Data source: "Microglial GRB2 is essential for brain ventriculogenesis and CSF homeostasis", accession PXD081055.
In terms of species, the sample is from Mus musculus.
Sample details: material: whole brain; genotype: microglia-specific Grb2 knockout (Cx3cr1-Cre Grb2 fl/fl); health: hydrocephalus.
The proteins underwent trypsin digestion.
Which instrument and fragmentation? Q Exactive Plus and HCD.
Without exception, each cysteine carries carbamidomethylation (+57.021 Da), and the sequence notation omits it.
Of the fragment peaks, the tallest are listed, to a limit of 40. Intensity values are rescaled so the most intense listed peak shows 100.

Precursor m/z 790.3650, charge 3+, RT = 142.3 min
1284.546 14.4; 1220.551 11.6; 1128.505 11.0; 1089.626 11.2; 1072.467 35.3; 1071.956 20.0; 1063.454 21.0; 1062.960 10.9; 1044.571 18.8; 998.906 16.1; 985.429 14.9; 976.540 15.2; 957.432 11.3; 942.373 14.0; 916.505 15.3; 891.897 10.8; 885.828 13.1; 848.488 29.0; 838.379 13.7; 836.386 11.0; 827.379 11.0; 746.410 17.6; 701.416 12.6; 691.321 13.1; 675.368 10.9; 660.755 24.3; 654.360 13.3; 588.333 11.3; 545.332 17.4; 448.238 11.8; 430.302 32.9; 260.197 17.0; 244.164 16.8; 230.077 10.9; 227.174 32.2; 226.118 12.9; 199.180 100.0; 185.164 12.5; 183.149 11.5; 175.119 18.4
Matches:
#1 IINDDQSFYADVYLEDGLIK plus a calcium ion in place of two protons (+37.947 Da), site not determined [40%]
Neutral mass: 2368.073 Da
Labelled peaks: 260.197 -> y2+, 430.302 -> y4+, 545.332 -> y5+, 957.432 -> y16++, 1071.956 -> y18++, 1128.505 -> y19++, 227.174 -> b2+, 827.379 -> y14-NH3++, 1062.960 -> y18-H2O++, 1063.454 -> y18-NH3++, 199.180 -> a2+, 1072.467 -> y18++ M+1